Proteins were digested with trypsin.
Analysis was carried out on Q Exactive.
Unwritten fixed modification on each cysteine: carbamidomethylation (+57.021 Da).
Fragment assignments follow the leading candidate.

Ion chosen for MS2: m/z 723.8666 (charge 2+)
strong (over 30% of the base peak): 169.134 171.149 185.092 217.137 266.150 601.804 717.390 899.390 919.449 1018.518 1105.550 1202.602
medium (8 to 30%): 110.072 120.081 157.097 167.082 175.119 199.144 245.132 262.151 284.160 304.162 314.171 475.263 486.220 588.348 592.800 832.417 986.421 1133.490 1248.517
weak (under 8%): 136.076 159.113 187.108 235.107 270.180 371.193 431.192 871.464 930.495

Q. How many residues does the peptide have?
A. A total of 13 residues.

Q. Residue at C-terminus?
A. Arginine (R)

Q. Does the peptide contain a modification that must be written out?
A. Modifications to report: none.

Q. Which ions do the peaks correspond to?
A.
y1 +R: 175.119
y2 +S: 262.151
y4 +NV: 475.263
y5 +L: 588.348
y6 +E: 717.390
y7 +D: 832.417
y8 +S: 919.449
y9 +V: 1018.518
y10 +S: 1105.550
y11 +P: 1202.602
y11++: 601.804
b2 +LM: 245.132
y11-H2O++: 592.800
a2: 217.137
int. PS-CO: 157.097
int. SV-CO: 159.113
int. PS-H2O: 167.082
int. PS: 185.092
int. SV: 187.108
int. PSV-H2O: 266.150
int. PSV: 284.160
int. PSVS: 371.193
int. PSVSD: 486.220

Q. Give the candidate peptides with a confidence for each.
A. LMPSVSDELNVSR, very high, 99%
Likely also present: VVDFSPYGYDER (2+, m/z 723.83): b2 199.144, y2 304.162, b3 314.171, y7 899.390, y8 986.421, y9 1133.490, y10 1248.517